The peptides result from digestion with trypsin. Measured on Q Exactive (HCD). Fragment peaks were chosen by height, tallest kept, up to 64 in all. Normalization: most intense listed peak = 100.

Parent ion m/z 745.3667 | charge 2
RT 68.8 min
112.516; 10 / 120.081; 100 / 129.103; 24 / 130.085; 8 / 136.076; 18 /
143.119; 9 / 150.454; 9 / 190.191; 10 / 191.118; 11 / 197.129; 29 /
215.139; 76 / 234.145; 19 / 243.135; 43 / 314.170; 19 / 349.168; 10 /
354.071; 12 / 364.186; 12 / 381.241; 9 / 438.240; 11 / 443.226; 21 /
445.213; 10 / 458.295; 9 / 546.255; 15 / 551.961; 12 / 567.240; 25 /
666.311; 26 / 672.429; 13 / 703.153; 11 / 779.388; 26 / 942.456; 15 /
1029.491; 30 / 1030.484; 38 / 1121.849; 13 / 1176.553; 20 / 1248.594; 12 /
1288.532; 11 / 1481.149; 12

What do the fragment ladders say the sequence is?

The neutral mass of the precursor (m/z 745.3667, 2+) is 1488.719 Da.

Start at 19.018 (water plus a proton) and follow the y series from the C-terminus:
y2 234.145: +215.127 = a gap that could be K + S
y3 349.168: +115.023 = D
y 567.240: +218.072 = a gap that could be A + M(+15.99), or M + S
y 666.311: +99.071 = V
y 779.388: +113.077 = L/I
y 942.456: +163.068 = Y
y 1029.491: +87.035 = S
y 1176.553: +147.062 = F
Difference between MH+ and the last y ion: 313.17 = a gap of unknown composition

The b series goes from the N-terminus, and its starting value is a proton (1.007):
b2 243.135: +242.128 = a gap that could be E + L/I, or K + N
b3 314.170: +71.035 = A

Combined: [242.128]AFSYLV[218.072]D[215.127]. These steps give only the mass of each gap. L = Leu or Ile.

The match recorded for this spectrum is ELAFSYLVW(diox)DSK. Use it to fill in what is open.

242.128 = EL (calculated 242.127)
218.072 = W(diox) (calculated 218.069)
215.127 = SK (calculated 215.127)
Its calculated mass is 1488.714 Da, and the precursor gives 1488.719.

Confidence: 90%
Peak labels:
ion	m/z
imm. F	120.081
a2	215.139
b2	243.135
y8	1029.491
y5	666.311
y6	779.388
y4	567.240
y1-H2O	129.103
b4-H2O	443.226
y9	1176.553
y2	234.145
b3	314.170
imm. Y	136.076
y7	942.456
int(LVW(diox)D)	546.255
int(SYL)	364.186
y3	349.168
y1-NH3	130.085